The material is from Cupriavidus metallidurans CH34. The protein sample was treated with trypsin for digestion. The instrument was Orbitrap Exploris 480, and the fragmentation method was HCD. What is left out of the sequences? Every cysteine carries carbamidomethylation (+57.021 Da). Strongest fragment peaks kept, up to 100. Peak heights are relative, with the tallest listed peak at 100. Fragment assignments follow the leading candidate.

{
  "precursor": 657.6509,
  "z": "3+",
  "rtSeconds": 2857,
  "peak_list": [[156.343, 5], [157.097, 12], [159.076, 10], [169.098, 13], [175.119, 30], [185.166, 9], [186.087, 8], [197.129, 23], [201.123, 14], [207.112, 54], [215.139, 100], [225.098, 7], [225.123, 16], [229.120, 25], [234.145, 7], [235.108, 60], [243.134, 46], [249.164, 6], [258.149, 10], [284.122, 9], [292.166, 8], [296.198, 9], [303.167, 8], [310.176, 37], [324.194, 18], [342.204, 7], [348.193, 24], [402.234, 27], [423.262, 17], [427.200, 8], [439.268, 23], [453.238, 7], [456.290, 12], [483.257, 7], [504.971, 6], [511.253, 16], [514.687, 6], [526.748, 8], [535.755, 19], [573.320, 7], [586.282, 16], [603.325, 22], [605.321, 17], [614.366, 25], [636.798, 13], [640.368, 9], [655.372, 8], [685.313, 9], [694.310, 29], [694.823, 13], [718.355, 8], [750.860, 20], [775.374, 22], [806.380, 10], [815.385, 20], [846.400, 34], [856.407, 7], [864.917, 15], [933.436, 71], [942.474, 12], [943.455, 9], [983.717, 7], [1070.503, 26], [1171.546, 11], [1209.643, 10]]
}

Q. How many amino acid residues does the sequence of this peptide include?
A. 19 residues long.

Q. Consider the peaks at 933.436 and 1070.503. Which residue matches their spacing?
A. The separation is 137.067, consistent with histidine (H) at residue mass 137.059.

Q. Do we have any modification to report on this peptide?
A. Yes, the peptide has deamidation on N6.

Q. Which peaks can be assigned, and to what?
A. y1 at 175.12, y6 at 603.33, y7 at 718.36, y8 at 775.37, y9 at 846.40, y10 at 933.44, y11 at 1070.50, y11++ at 535.76, y12 at 1171.55, y12++ at 586.28, y13++ at 636.80, y14++ at 694.31, y15++ at 750.86, y16++ at 815.39, y17++ at 864.92, b2 at 243.13, b3 at 342.20, y11-H2O++ at 526.75, y14-H2O++ at 685.31, y16-H2O++ at 806.38, y17-NH3++ at 856.41, b2-H2O at 225.12, b3-H2O at 324.19, b4-H2O at 453.24, b9-NH3++ at 511.25, a2 at 215.14, int SA at 159.08, int VE-CO at 201.12, int HS at 225.10, int VE at 229.12

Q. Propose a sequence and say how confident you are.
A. ELVEIN[Deamidated]TTHSAGDSAQAAR [99%]